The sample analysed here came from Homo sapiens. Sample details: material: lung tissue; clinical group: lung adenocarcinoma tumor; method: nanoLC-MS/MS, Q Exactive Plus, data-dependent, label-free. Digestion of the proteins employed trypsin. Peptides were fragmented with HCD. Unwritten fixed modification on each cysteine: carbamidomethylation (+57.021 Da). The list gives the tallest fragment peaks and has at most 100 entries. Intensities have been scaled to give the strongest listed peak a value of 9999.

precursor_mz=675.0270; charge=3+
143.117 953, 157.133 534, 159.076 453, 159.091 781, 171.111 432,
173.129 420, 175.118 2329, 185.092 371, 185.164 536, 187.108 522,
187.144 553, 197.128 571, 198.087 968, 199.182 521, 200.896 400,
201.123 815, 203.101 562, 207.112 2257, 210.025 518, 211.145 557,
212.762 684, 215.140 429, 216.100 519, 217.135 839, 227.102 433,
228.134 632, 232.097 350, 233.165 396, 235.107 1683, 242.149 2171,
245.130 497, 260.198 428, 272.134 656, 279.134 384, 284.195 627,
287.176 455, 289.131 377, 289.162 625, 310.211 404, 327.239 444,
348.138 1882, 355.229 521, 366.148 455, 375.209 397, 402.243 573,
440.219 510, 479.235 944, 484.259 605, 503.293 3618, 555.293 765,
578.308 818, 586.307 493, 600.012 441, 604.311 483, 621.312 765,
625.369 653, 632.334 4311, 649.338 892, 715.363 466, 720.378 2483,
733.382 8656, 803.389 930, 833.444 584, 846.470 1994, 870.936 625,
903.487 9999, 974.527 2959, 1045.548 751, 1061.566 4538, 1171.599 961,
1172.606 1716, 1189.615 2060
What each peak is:
- y1, 175.12
- y2, 289.16
- y3, 402.24
- y4, 503.29
- y5, 632.33
- y6, 733.38
- y7, 846.47
- y8, 903.49
- y9, 974.53
- y10, 1061.57
- y11, 1189.62
- b2, 235.11
- b3, 366.15
- b4, 479.24
- b5, 578.31
- b6, 649.34
- b7, 720.38
- y2-NH3, 272.13
- y6-H2O, 715.36
- y11-H2O, 1171.60
- y11-NH3, 1172.61
- y11-H2O^2+, 586.31
- b3-H2O, 348.14
- a2, 207.11
- int(VA-CO), 143.12
- int(SA), 159.08
- int(VA), 171.11
- int(LT-CO), 187.14
- int(LT-H2O), 197.13
- int(QS-H2O), 198.09
- int(LT), 215.14
- int(QS), 216.10
- int(ML-CO), 217.14
- int(LN), 228.13
- int(IQ), 242.15
- int(ML), 245.13
- int(LVA), 284.20
Best candidate: FSMLVAAIQSAGLTETLNR via the M+1 peak, 90%
Modifications: none
Monoisotopic mass: 2021.0616 Da
Explained intensity: 78%
Backbone bonds with an ion: 17 of 18
Protein match: Transforming growth factor-beta-induced protein ig-h3 (TGFBI, Q15582)
Position in protein: 515-533
Organism: Homo sapiens
Observed mass: 2022.059 Da (M+1 peak)
Order taken from the database: F1-S2